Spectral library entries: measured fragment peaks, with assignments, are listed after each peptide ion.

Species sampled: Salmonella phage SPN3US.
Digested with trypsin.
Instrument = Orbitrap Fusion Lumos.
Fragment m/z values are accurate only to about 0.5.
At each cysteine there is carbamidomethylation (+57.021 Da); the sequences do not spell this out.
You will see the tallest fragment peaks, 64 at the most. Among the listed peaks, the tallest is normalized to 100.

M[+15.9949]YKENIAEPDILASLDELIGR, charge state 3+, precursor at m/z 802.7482
  110.2/16
  120.1/48 "a1"
  129.1/20
  136.1/33 "Y immonium"
  147.1/15
  157.1/15
  173.1/22 "y3++"
  175.1/30 "y1"
  183.1/20
  185.2/21
  199.1/25
  201.1/35
  213.2/64
  227.2/17
  230.1/17
  232.1/22 "y2"
  245.1/15
  274.2/15
  298.2/32
  322.1/17
  326.2/48
  345.2/20 "y3"
  359.2/17
  369.2/15
  387.2/16
  389.2/22
  397.2/16
  411.3/16
  439.3/18 "b3"
  458.2/22 "y4"
  460.2/15
  461.1/16
  484.3/17
  491.2/15
  498.3/19 "b8++"
  510.3/16
  573.3/19
  578.2/15
  587.3/34 "y5"
  604.3/21 "b10++"
  646.8/16
  660.5/17
  674.3/24
  675.4/16
  684.3/15 "y6-H2O"
  685.3/17 "y6-NH3"
  691.4/16
  702.3/44 "y6"
  721.2/16
  738.3/100
  784.3/15
  787.3/16 "b14-H2O++"
  795.3/21 "b6"
  796.4/17
  815.4/29 "y7"
  822.4/17
  837.4/17
  838.4/20
  866.3/19 "b7"
  902.4/79 "y8"
  903.4/26 "y8 isotope"
  973.4/96 "y9"
  995.3/51 "b8"
  1086.5/32 "y10"
How sure: 99%